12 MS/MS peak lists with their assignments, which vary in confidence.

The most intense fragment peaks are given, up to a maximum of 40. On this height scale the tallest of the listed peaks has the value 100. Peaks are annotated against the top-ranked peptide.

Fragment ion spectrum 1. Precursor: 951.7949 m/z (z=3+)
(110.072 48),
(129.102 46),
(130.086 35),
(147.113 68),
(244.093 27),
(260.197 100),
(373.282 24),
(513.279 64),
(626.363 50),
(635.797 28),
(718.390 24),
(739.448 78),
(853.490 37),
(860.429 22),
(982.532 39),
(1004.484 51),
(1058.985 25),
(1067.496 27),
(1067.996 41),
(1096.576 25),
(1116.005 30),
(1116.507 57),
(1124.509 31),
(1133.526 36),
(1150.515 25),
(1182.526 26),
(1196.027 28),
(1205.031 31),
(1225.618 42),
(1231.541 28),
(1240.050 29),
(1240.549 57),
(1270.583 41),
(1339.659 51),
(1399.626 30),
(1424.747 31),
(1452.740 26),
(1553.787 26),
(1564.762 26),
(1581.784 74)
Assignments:
  147.113 y(1) +K
  260.197 y(2) +L
  373.282 y(3) +I
  718.390 y(6) +NC[Carbamidomethyl]A
  1004.484 y(9) +NGD
  1133.526 y(10) +E
  1270.583 y(11) +H
  635.797 y(11)^2+
  1399.626 y(12) +E
  513.279 b(4)
  626.363 b(5) +L
  739.448 b(6) +I
  853.490 b(7) +N
  982.532 b(8) +E
  1096.576 b(9) +N
  1225.618 b(10) +E
  1339.659 b(11) +N
  1452.740 b(12) +I
  1581.784 b(13) +E
  1067.496 b(18)^2+
  1124.509 b(19)^2+ +N
  1240.050 b(21)^2+ +C[Carbamidomethyl]A
  129.102 y(1)-H2O
  130.086 y(1)-NH3
  1116.507 y(10)-NH3
  1564.762 b(13)-NH3
  1058.985 b(18)-NH3^2+
  1116.005 b(19)-NH3^2+
  1196.027 b(20)-NH3^2+
  1231.541 b(21)-NH3^2+
  1424.747 a(12)
  1553.787 a(13)
  244.093 NE internal
  110.072 imm. H
  1067.996 b(18)^2+ isotope
  1240.549 b(21)^2+ isotope
Candidates, best first:
* QRLDLINENENIEHENGDNC[Carbamidomethyl]AILK selected as M+2 (confidence 95%)
Share of listed intensity explained: 93% | Order taken from the database: Q1-D4, N16-D18, C20-A21

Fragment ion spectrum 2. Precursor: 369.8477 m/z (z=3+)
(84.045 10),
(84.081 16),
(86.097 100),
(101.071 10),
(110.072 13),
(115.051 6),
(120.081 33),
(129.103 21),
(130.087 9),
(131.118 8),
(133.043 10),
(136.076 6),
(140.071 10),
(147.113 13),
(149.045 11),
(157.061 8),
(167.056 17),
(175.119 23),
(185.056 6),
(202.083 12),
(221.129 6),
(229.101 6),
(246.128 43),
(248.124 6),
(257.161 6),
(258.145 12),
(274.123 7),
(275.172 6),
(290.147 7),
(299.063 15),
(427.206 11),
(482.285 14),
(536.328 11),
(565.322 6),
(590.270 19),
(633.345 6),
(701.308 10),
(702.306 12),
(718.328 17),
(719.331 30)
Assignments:
  175.119 y(1) +R
  290.147 y(2) +D
  427.206 y(3) +H
  590.270 y(4) +Y
  718.328 y(5) +Q
  274.123 b(2) +IC[Carbamidomethyl]
  701.308 y(5)-NH3
  246.128 a(2)
  84.045 imm. Q-NH3
  86.097 imm. L/I
  101.071 imm. Q
  110.072 imm. H
  133.043 imm. C(cam)
  136.076 imm. Y
  702.306 y(5)-NH3 isotope
  719.331 y(5) isotope
Candidates, best first:
* IC[Carbamidomethyl]IQYHDR selected as M+3 (confidence 90%)
Share of listed intensity explained: 55% | Order taken from the database: I1-C2

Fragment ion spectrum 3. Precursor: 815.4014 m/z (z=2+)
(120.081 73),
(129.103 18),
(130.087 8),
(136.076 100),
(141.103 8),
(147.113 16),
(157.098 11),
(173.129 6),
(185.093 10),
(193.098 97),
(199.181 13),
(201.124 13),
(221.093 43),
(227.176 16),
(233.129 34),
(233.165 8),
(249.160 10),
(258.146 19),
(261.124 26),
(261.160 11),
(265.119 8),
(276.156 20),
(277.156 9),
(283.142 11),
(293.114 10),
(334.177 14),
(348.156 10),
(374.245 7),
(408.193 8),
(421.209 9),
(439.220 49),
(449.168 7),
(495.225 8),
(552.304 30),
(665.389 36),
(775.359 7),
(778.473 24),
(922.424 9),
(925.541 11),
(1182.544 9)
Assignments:
  147.113 y(1) +K
  276.156 y(2) +E
  439.220 y(3) +Y
  552.304 y(4) +I
  665.389 y(5) +L
  778.473 y(6) +I
  925.541 y(7) +F
  129.103 y(1)-H2O
  130.087 y(1)-NH3
  258.146 y(2)-H2O
  421.209 y(3)-H2O
  199.181 IL-CO internal
  227.176 IL internal
  233.165 FI-CO internal
  249.160 IY-CO internal
  261.160 FI internal
  265.119 YE-CO internal
  277.156 IY internal
  293.114 YE internal
  374.245 FIL internal
  449.168 FDDA internal
  120.081 imm. F
  136.076 imm. Y
Candidates, best first:
* [Acetyl]-VN[Deamidated]FDDAFILIYEK (confidence 85%)
Share of listed intensity explained: 61% | Order taken from the database: V1-A6

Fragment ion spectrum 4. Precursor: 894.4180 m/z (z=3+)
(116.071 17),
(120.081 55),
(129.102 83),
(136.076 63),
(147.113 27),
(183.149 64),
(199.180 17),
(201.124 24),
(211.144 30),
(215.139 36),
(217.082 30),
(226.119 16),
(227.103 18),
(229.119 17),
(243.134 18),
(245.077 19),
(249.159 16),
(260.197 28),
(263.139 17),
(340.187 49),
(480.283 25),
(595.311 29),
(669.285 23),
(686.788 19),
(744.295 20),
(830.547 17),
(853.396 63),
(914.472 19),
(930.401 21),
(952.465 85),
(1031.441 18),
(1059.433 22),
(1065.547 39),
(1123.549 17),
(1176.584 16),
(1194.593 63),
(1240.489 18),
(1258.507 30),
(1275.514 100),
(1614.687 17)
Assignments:
  147.113 y(1) +K
  260.197 y(2) +L
  480.283 y(4) +GY
  595.311 y(5) +D
  853.396 y(7) +EE
  952.465 y(8) +V
  1065.547 y(9) +I
  1194.593 y(10) +E
  245.077 b(2) +N[Deamidated]E
  669.285 b(6)
  930.401 b(8) +NF
  1059.433 b(9) +E
  1275.514 b(11) +TD
  686.788 b(12)^2+ +P
  1614.687 b(14) +IE
  129.102 y(1)-H2O
  1176.584 y(10)-H2O
  217.082 a(2)
  1031.441 a(9)
  183.149 PI-CO internal
  201.124 SL internal
  211.144 PI internal
  215.139 IE-CO internal
  229.119 VE internal
  243.134 IE internal
  340.187 PIE internal
  120.081 imm. F
  136.076 imm. Y
Candidates, best first:
* N[Deamidated]ESSLHNFETDPIEIVEEDGYLK selected as M+2 (confidence 99%)
Share of listed intensity explained: 83% | Order taken from the database: N1-E2, S3-H6, N7-F8, T10-D11, G20-Y21

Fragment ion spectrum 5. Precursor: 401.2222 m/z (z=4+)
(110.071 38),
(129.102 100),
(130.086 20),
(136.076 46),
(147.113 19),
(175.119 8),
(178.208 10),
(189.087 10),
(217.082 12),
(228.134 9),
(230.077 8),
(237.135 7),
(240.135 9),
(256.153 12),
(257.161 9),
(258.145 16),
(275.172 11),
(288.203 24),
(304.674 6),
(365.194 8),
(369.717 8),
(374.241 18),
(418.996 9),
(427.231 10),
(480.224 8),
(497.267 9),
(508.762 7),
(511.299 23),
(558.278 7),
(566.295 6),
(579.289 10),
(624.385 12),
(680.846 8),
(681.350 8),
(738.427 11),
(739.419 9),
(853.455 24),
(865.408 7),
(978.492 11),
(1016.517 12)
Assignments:
  147.113 y(1) +K
  275.172 y(2) +Q
  374.241 y(3) +V
  511.299 y(4) +H
  256.153 y(4)^2+
  624.385 y(5) +L
  738.427 y(6) +N
  369.717 y(6)^2+
  853.455 y(7) +N[Deamidated]
  427.231 y(7)^2+
  1016.517 y(8) +Y
  508.762 y(8)^2+
  680.846 y(11)^2+ +KSE
  978.492 b(8)
  129.102 y(1)-H2O
  130.086 y(1)-NH3
  257.161 y(2)-H2O
  258.145 y(2)-NH3
  189.087 SE-CO internal
  217.082 SE internal
  228.134 NL internal
  230.077 N[Deamidated]N internal
  237.135 HV internal
  365.194 NLH internal
  480.224 N[Deamidated]NLH internal
  110.071 imm. H
  136.076 imm. Y
  681.350 y(11)^2+ isotope
  739.419 y(6) isotope
Candidates, best first:
* IKKSEYN[Deamidated]NLHVQK (confidence 90%)
* IKKSEYNN[Deamidated]LHVQK (confidence 10%)
Share of listed intensity explained: 82% | Order taken from the database: I1-K2, K3-E5

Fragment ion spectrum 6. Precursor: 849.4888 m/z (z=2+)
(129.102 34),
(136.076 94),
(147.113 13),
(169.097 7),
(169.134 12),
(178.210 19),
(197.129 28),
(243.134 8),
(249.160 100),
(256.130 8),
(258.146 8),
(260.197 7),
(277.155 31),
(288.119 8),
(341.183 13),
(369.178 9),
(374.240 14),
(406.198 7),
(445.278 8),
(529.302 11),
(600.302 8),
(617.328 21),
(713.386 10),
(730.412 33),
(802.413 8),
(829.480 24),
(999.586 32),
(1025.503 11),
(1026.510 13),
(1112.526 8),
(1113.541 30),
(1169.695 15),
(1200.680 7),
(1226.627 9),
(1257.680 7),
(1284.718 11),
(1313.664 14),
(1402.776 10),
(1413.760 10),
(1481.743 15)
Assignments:
  147.113 y(1) +K
  260.197 y(2) +L
  374.240 y(3) +N
  617.328 y(5) +NE
  730.412 y(6) +L
  829.480 y(7) +V
  999.586 y(9) +GL
  1169.695 y(11) +GL
  1284.718 y(12) +D
  1413.760 y(13) +E
  129.102 y(1)-H2O
  600.302 y(5)-NH3
  713.386 y(6)-NH3
Candidates, best first:
* [Acetyl]-LKEDGLGLVLNENLK selected as M+1 (confidence 90%)
Share of listed intensity explained: 31% | Order taken from the database: L1-K2, G5-L6, G7-L8, N11-E12

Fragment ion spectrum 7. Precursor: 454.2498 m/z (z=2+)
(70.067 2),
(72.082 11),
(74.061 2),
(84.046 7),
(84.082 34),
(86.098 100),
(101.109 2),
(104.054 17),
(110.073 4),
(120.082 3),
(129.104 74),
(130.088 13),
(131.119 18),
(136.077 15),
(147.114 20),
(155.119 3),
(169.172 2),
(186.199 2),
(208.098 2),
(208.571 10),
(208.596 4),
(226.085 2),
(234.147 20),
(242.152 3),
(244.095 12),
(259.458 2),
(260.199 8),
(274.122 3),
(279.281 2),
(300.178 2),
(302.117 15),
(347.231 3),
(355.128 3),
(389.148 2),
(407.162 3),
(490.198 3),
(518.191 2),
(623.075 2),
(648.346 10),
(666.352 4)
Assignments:
  147.114 y(1) +K
  234.147 y(2) +S
  347.231 y(3) +L
  648.346 y(6) +N[Deamidated]VS
  129.104 y(1)-H2O
  130.088 y(1)-NH3
  101.109 a(1)
  72.082 imm. V
  84.082 imm. K-NH3
  86.098 imm. L/I
  104.054 imm. M
Candidates, best first:
* KMN[Deamidated]VSLSK (confidence 99%)
Share of listed intensity explained: 68% | Order taken from the database: K1-M2, N3-S5

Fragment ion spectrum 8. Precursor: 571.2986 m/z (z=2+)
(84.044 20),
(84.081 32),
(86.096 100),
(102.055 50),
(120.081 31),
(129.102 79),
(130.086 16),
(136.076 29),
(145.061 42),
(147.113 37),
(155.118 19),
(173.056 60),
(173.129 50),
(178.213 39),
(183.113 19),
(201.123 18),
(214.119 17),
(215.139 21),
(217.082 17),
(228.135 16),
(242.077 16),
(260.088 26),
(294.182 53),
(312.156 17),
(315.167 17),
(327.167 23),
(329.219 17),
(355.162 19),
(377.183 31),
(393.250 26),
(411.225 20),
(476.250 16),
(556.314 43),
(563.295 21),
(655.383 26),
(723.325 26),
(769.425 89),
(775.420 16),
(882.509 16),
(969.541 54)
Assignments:
  147.113 y(1) +K
  294.182 y(2) +F
  393.250 y(3) +V
  556.314 y(4) +Y
  655.383 y(5) +V
  769.425 y(6) +N
  882.509 y(7) +I
  969.541 y(8) +S
  129.102 y(1)-H2O
  130.086 y(1)-NH3
  173.129 SI-CO internal
  183.113 SI-H2O internal
  201.123 SI internal
  214.119 NV internal
  228.135 IN internal
  315.167 SIN internal
  377.183 NVY internal
  476.250 NVYV internal
  84.044 imm. E-H2O
  84.081 imm. K-NH3
  86.096 imm. L/I
  102.055 imm. E
  120.081 imm. F
  136.076 imm. Y
Candidates, best first:
* [Acetyl]-ESINVYVFK selected as M+1 (confidence 90%)
Share of listed intensity explained: 69% | Order taken from the database: none

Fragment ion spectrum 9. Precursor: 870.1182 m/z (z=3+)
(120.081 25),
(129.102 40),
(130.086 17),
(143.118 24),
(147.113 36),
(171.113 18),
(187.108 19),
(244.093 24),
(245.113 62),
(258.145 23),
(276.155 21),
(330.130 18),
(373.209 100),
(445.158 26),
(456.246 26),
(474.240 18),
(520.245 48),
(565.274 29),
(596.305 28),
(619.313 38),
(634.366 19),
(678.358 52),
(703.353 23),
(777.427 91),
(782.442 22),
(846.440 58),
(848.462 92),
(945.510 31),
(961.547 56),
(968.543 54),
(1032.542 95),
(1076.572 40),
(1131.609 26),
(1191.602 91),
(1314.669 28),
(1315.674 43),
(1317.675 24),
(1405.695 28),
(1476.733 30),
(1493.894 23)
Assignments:
  147.113 y(1) +K
  276.155 y(2) +E
  373.209 y(3) +P
  187.108 y(3)^2+
  520.245 y(4) +M[Oxidation]
  619.313 y(5) +V
  846.440 y(7) +NL
  945.510 y(8) +V
  1032.542 y(9) +S
  1131.609 y(10) +V
  1317.675 y(12) +DA
  171.113 b(2) +AV
  565.274 b(5) +EQH
  678.358 b(6) +I
  777.427 b(7) +V
  848.462 b(8) +A
  961.547 b(9) +L
  1076.572 b(10) +D
  1191.602 b(11) +D
  596.305 b(11)^2+
  1405.695 b(13) +VD
  703.353 b(13)^2+
  1476.733 b(14) +A
  129.102 y(1)-H2O
  130.086 y(1)-NH3
  258.145 y(2)-H2O
  456.246 y(4)-CH4SO
  782.442 y(7)-CH4SO
  968.543 y(9)-CH4SO
  143.118 a(2)
  330.130 DDV internal
  445.158 DDVD internal
  474.240 NLVM[Oxidation] internal
Candidates, best first:
* AVEQHIVALDDVDAVSVNLVM[Oxidation]PEK selected as M+1 (confidence 99%)
Share of listed intensity explained: 86% | Order taken from the database: A1-V2, E3-H5, N18-L19

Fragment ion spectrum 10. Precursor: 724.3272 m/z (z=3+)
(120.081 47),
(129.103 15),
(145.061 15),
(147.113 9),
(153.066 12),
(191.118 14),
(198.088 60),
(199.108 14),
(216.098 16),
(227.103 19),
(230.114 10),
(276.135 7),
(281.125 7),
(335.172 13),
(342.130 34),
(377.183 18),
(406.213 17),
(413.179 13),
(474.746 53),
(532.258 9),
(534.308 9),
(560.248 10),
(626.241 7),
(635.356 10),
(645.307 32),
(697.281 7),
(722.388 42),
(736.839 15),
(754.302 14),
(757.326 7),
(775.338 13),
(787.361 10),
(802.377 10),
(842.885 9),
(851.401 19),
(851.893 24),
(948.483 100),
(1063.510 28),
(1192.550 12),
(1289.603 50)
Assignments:
  147.113 y(1) +K
  406.213 y(3) +C[Carbamidomethyl]V
  534.308 y(4) +K
  635.356 y(5) +T
  722.388 y(6) +S
  948.483 y(8) +PE
  474.746 y(8)^2+
  1063.510 y(9) +D
  532.258 y(9)^2+
  1192.550 y(10) +E
  1289.603 y(11) +P
  645.307 y(11)^2+
  129.103 y(1)-H2O
  736.839 y(13)-H2O^2+
  230.114 a(3)
  199.108 PE-CO internal
  227.103 PE internal
  276.135 AFG internal
  342.130 PED internal
  120.081 imm. F
Candidates, best first:
* [Acetyl]-GSAFGAM[Oxidation]SNPEDPESTKC[Carbamidomethyl]VK selected as M+1 (confidence 85%)
Share of listed intensity explained: 64% | Order taken from the database: G1-N9, P13-E14, C18-V19

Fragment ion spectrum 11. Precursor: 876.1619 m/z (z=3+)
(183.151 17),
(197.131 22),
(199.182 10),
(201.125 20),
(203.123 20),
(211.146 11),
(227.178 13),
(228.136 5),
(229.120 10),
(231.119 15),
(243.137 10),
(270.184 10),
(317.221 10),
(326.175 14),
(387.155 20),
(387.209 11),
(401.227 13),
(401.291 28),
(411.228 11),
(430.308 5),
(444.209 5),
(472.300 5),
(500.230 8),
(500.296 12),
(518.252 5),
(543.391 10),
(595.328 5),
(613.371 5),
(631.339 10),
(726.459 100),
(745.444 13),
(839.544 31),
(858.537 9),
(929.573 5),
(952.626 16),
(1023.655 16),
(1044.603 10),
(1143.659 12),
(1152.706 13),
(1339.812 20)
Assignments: no assignments
Candidates, best first: unidentified

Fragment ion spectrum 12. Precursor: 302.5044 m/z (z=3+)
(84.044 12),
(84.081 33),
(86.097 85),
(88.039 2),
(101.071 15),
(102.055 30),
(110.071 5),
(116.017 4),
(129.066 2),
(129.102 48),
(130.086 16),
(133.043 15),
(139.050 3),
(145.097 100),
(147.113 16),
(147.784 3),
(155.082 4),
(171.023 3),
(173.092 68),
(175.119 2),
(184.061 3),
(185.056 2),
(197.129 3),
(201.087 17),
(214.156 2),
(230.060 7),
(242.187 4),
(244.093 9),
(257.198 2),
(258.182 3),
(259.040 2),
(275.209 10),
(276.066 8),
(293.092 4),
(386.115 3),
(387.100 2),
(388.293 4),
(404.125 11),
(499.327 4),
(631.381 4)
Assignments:
  147.113 y(1) +K
  275.209 y(2) +K
  388.293 y(3) +L
  631.381 y(5) +DQ
  129.102 y(1)-H2O
  130.086 y(1)-NH3
  257.198 y(2)-H2O
  258.182 y(2)-NH3
  499.327 y(4)-NH3
  404.125 C[Carbamidomethyl]DQ internal
  84.044 imm. Q-NH3
  84.081 imm. K-NH3
  86.097 imm. L/I
  88.039 imm. D
  101.071 imm. Q
  133.043 imm. C(cam)
Candidates, best first:
* IC[Carbamidomethyl]DQLKK selected as M+1 (confidence 99%)
Share of listed intensity explained: 49% | Order taken from the database: I1-C2, D3-Q4

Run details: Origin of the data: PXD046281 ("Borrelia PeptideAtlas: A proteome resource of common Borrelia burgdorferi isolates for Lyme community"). Derived from Borreliella burgdorferi. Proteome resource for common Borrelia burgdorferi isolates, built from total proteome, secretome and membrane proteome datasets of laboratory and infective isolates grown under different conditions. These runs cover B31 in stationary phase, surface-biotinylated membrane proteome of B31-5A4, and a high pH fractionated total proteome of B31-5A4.